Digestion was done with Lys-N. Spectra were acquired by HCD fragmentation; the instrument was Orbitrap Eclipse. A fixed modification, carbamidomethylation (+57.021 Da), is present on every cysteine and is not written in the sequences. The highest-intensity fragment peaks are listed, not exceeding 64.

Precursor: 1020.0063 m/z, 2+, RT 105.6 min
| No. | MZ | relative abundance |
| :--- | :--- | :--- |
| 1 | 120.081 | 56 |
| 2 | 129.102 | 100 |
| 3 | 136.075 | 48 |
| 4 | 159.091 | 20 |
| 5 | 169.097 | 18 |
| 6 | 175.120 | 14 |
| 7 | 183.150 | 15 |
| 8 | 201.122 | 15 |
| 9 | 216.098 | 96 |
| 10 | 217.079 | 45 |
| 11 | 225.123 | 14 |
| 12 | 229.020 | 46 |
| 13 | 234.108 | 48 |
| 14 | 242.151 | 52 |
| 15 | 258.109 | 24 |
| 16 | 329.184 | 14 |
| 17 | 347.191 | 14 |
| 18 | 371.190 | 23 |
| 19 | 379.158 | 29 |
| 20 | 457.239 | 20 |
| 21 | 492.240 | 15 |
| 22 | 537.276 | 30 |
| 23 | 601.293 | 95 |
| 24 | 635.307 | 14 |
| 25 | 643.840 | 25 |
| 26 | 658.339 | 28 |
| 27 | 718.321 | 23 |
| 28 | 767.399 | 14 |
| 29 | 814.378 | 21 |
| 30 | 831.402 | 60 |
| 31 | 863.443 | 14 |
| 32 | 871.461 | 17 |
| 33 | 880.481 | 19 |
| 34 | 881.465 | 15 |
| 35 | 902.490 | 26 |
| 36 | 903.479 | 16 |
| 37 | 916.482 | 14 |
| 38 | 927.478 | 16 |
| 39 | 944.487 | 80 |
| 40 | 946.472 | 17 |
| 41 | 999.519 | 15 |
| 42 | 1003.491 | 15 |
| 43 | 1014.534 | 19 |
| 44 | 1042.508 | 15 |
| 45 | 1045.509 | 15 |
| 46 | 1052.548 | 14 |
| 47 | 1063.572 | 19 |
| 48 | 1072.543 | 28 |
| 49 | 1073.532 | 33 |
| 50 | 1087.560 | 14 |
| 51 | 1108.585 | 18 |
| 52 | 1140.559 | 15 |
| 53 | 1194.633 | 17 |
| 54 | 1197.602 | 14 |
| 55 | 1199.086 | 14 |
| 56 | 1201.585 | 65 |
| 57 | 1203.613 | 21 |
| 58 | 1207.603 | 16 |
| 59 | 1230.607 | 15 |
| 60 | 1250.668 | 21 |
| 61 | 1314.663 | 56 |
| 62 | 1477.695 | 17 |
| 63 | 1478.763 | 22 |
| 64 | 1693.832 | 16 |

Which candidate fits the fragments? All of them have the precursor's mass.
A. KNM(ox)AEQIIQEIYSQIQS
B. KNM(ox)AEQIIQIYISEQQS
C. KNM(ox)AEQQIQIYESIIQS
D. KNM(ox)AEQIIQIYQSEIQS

Choice A (KNM(ox)AEQIIQEIYSQIQS).

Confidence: firm, 99%
Peaks accounted for:
  136.075 imm Y
  216.098 y2-18
  217.079 y2-17
  234.108 y2
  242.151 internal-QI
  258.109 internal-EQ
  329.184 y3-18
  347.191 y3
  371.190 internal-EQI
  379.158 internal-YSQ
  457.239 y4-18
  492.240 internal-IYSQ
  601.293 b10^2
  718.321 b6
  767.399 b7-64
  814.378 b7-17
  831.402 b7
  880.481 b8-64
  944.487 b8
  1072.543 b9
  1201.585 b10
  1250.668 b11-64
  1314.663 b11